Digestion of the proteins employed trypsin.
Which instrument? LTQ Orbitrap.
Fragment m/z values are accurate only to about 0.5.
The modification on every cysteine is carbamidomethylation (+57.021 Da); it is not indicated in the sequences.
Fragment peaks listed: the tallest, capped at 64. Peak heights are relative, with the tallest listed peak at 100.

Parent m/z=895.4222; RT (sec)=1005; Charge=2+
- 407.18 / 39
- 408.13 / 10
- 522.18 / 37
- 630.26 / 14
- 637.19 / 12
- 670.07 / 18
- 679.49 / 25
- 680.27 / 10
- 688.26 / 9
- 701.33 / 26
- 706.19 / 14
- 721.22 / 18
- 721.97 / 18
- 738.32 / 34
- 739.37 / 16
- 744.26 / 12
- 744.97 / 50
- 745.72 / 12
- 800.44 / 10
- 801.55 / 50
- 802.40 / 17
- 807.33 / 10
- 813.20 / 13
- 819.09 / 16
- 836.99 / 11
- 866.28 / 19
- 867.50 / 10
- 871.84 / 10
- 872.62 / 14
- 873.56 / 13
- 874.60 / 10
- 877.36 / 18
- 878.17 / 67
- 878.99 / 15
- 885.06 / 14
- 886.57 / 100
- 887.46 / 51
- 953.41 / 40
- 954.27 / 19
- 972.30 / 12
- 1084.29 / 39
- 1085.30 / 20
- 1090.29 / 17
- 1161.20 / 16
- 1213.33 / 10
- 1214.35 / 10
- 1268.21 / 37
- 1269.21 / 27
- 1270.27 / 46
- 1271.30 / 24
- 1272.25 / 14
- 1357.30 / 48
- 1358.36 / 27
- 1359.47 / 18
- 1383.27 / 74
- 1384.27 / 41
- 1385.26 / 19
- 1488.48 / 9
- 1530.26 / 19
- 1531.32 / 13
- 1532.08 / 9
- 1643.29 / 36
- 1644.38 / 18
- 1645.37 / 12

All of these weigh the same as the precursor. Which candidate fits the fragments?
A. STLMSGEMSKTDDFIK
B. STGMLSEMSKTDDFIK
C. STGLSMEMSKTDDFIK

A
The number of matched b and y ions is 20 for A, 15 for B and 15 for C.

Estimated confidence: almost certain, 99%
Annotated peaks:
mz,ion
407.18,y3
408.13,y3 iso1
522.18,y4
637.19,y5
706.19,b7
738.32,y6
739.37,y6 iso1
744.97,y13(2+)
801.55,y14(2+)
819.09,b8-18
836.99,b8
866.28,y7
886.57,precursor-18(2+)
953.41,y8
954.27,y8 iso1
1084.29,y9
1085.30,y9 iso1
1213.33,y10
1268.21,b12
1269.21,b12 iso1
1270.27,y11
1271.30,y11 iso1
1357.30,y12
1358.36,y12 iso1
1383.27,b13
1384.27,b13 iso1
1488.48,y13
1530.26,b14
1531.32,b14 iso1
1643.29,b15
1644.38,b15 iso1